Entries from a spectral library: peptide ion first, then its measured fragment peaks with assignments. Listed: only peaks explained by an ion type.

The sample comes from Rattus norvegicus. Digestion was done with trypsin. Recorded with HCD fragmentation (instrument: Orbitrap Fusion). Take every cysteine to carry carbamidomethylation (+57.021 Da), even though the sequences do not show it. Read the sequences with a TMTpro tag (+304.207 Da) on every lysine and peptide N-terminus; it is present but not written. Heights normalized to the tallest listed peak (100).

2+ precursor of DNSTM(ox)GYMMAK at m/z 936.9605
305.214; 30 <cleaved tag>
392.246; 10 <a1>
420.241; 62 <b1>
451.320; 72 <y1>
506.289; 10 <a2>
522.357; 36 <y2>
534.284; 20 <b2>
593.322; 9 <a3>
603.306; 4 <b3-H2O>
621.315; 15 <b3>
653.397; 39 <y3>
694.369; 12 <a4>
704.354; 4 <b4-H2O>
722.364; 21 <b4>
784.437; 22 <y4>
805.400; 9 <b5-CH4SO>
862.422; 16 <b6-CH4SO>
869.401; 6 <b5>
904.961; 100 <precursor-CH4SO^2>
926.420; 8 <b6>
947.502; 10 <y5>
1004.522; 24 <y6>
1025.485; 27 <b7-CH4SO>
1061.490; 4 <a7>
1087.559; 12 <y7-CH4SO>
1089.481; 15 <b7>
1156.524; 23 <b8-CH4SO>
1188.608; 5 <y8-CH4SO>
1192.537; 3 <a8>
1220.523; 7 <b8>
1275.640; 4 <y9-CH4SO>
1287.567; 16 <b9-CH4SO>
1351.568; 6 <b9>
1358.604; 5 <b10-CH4SO>
1389.682; 4 <y10-CH4SO>
Certainty: secure, 99%

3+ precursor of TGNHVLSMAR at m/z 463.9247
158.092; 19 <y1-NH3>
175.090; 3 <int. MA-CO>
175.119; 52 <y1>
183.113; 2 <int. LS-H2O>
185.165; 4 <int. VL-CO>
191.085; 7 <int. SM-CO>
201.123; 7 <int. LS>
203.085; 4 <int. MA>
209.140; 10 <int. HV-CO>
213.160; 4 <int. VL>
219.080; 8 <int. SM>
229.129; 25 <y2-NH3>
237.135; 5 <int. HV>
246.156; 5 <y2>
252.108; 2 <int. NH>
282.181; 3 <int. VLS-H2O>
290.117; 5 <int. SMA>
300.192; 7 <int. VLS>
305.214; 23 <cleaved tag>
309.130; 4 <int. GNH>
314.153; 9 <int. LSM-H2O>
332.164; 2 <int. LSM>
348.691; 3 <b4-H2O^2>
349.183; 11 <b4-NH3^2>
357.696; 20 <b4^2>
360.170; 12 <y3-NH3>
377.196; 4 <y3>
406.262; 12 <b1>
447.201; 6 <y4-NH3>
549.331; 25 <a3>
559.302; 4 <y5-H2O>
560.285; 2 <y5-NH3>
577.309; 27 <y5>
577.326; 100 <b3>
658.370; 2 <y6-H2O>
676.380; 22 <y6>
686.391; 4 <a4>
697.358; 6 <b4-NH3>
714.386; 6 <b4>
Certainty: secure, 99%

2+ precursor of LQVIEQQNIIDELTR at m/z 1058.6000
158.092; 5 <y1-NH3>
175.119; 25 <y1>
200.139; 5 <int. QV-CO>
215.139; 3 <int. LT>
228.134; 4 <int. QV>
243.108; 3 <int. QN>
243.134; 2 <int. IE>
245.077; 3 <int. DE>
257.124; 3 <int. QQ>
259.140; 8 <y2-NH3>
276.166; 6 <y2>
305.214; 38 <cleaved tag>
341.218; 3 <int. QVI>
356.193; 3 <int. QNI>
358.160; 3 <int. IDE>
371.193; 2 <int. IEQ>
372.224; 4 <y3-NH3>
389.250; 18 <y3>
390.303; 38 <a1>
418.298; 76 <b1>
471.245; 3 <int. IIDE>
500.209; 3 <int. EQQN>
500.282; 7 <y4-H2O>
518.293; 100 <y4>
518.363; 6 <a2>
546.357; 73 <b2>
616.293; 3 <y5-NH3>
617.430; 13 <a3>
633.320; 12 <y5>
645.425; 56 <b3>
730.514; 4 <a4>
746.404; 10 <y6>
758.509; 30 <b4>
859.487; 6 <y7>
887.552; 23 <b5>
956.505; 7 <y8-NH3>
973.531; 10 <y8>
1015.610; 15 <b6>
1049.595; 3 <precursor-H2O^2>
1050.089; 13 <precursor-NH3^2>
1084.564; 4 <y9-NH3>
1101.588; 8 <y9>
1143.667; 6 <b7>
1211.639; 2 <y10-H2O>
1212.625; 7 <y10-NH3>
1229.648; 17 <y10>
1257.715; 6 <b8>
1340.678; 3 <y11-H2O>
1358.691; 22 <y11>
1370.792; 3 <b9>
1471.775; 22 <y12>
1570.844; 13 <y13>
1598.900; 3 <b11>
1680.891; 3 <y14-H2O>
1681.882; 5 <y14-NH3>
1698.905; 10 <y14>
Certainty: secure, 99%

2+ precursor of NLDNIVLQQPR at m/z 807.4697
158.092; 4 <y1-NH3>
175.119; 10 <y1>
200.139; 3 <int. NI-CO>
228.134; 2 <int. NI>
230.077; 3 <int. DN>
242.150; 7 <int. LQ>
255.145; 30 <y2-NH3>
257.124; 7 <int. QQ>
272.172; 32 <y2>
305.214; 17 <cleaved tag>
327.202; 6 <int. NIV>
341.218; 5 <int. VLQ>
343.161; 6 <int. LDN>
370.208; 3 <int. LQQ>
383.204; 6 <y3-NH3>
391.262; 5 <a1>
400.230; 11 <y3>
419.257; 29 <b1>
440.286; 3 <int. NIVL>
442.229; 4 <int. DNIV>
456.245; 3 <int. LDNI>
504.346; 5 <a2>
511.263; 4 <y4-NH3>
528.289; 9 <y4>
532.341; 10 <b2>
641.372; 15 <y5>
647.368; 28 <b3>
733.418; 3 <a4>
740.441; 14 <y6>
761.411; 39 <b4>
798.463; 2 <precursor-H2O^2>
798.955; 13 <precursor-NH3^2>
846.499; 9 <a5>
853.525; 10 <y7>
874.495; 29 <b5>
945.569; 2 <a6>
950.541; 9 <y8-NH3>
956.539; 3 <b6-NH3>
967.568; 100 <y8>
973.563; 26 <b6>
1082.594; 17 <y9>
1086.647; 12 <b7>
1195.677; 14 <y10>
1214.706; 5 <b8>
Certainty: secure, 99%

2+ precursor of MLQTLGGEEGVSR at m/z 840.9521
158.092; 20 <y1-NH3>
175.119; 92 <y1>
245.125; 21 <y2-NH3>
305.215; 100 <cleaved tag>
373.135; 11 <int. GGEE>
408.260; 24 <a1>
418.241; 57 <y4>
436.255; 91 <b1>
547.284; 22 <y5>
549.339; 30 <b2>
677.398; 16 <b3>
778.446; 21 <b4>
790.370; 20 <y8>
832.442; 12 <precursor-NH3^2>
891.528; 16 <b5>
903.454; 21 <y9>
1004.501; 29 <y10>
1005.575; 10 <b7>
1134.611; 11 <b8>
1245.644; 29 <y12>
1320.674; 9 <b10>
Certainty: secure, 99%